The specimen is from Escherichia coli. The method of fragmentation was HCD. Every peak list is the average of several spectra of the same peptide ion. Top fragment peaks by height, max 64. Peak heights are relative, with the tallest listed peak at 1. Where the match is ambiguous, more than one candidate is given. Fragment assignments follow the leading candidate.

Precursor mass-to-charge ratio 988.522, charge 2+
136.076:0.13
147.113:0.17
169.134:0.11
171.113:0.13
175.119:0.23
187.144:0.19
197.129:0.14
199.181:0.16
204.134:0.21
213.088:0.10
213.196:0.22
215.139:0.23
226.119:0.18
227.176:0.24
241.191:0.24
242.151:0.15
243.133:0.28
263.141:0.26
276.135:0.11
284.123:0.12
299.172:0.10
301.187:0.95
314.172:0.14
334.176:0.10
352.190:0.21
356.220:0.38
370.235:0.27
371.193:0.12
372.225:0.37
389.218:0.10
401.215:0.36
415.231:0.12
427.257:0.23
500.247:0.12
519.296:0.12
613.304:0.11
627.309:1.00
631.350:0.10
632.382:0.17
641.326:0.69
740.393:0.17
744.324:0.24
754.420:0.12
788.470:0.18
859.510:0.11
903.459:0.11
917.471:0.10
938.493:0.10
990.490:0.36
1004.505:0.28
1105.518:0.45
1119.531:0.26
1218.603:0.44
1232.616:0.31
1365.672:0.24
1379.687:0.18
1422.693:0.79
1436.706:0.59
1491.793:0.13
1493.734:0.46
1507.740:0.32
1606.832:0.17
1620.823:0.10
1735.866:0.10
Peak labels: {"175.12": "y1", "401.22": "y3", "627.31": "y5", "740.39": "y6", "903.46": "y7", "990.49": "y8", "1105.52": "y9", "1218.60": "y10", "1365.67": "y11", "1422.69": "y12", "1493.73": "y13", "1620.82": "y14", "227.18": "b2", "356.22": "b3", "199.18": "a2", "276.14": "int(AGF)", "370.24": "int(LEL[Methyl])", "389.22": "int(AGFL)", "136.08": "Y immonium"}
Shortlist: {"ILEL[Methyl]AGFLDSYIPEPER": 0.99}
Cleavages seen: 13 of 16; Stretches of unproven order: P13-E14, P15-E16